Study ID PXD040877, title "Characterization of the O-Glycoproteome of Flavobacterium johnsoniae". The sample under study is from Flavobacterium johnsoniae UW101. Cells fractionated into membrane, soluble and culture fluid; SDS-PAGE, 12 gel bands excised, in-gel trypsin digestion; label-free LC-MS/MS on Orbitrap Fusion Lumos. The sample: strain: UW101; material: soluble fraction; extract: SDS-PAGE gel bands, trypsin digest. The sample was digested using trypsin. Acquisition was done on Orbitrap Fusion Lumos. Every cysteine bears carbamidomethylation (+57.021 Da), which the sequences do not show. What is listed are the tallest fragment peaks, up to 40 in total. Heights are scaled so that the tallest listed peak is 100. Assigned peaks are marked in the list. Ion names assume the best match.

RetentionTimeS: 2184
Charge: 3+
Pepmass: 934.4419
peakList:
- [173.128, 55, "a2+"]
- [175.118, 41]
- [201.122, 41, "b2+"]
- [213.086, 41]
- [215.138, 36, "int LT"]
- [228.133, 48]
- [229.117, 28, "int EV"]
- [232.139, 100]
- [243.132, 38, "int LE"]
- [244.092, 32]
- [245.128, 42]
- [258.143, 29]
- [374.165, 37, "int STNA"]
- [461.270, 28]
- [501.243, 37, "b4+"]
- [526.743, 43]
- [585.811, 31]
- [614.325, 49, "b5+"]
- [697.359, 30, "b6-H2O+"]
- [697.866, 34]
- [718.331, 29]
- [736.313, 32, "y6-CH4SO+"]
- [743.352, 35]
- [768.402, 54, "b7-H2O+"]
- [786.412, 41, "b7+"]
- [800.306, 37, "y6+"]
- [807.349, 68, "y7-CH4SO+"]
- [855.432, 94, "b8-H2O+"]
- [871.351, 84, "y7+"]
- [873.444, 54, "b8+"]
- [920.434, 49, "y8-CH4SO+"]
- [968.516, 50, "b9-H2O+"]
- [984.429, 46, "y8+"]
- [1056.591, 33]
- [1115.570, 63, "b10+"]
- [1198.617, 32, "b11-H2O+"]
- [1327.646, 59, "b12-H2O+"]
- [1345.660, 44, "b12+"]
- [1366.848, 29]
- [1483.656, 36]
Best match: SIYHLTASLETEVSTNAIAEM(ox)M(ox)ETK
Posterior probability: 90%
Other contenders: n/a
Modifications: oxidation on M21 and oxidation on M22 | Formula: C118H193N29O45S2 | Calculated mass: 2800.3147 Da | Error: -3.9 ppm | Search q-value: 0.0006 | Protein: Transcriptional regulator MntR (Fjoh_0933, A5FLF4) | Organism: Flavobacterium johnsoniae | Neutral mass: 2800.304 Da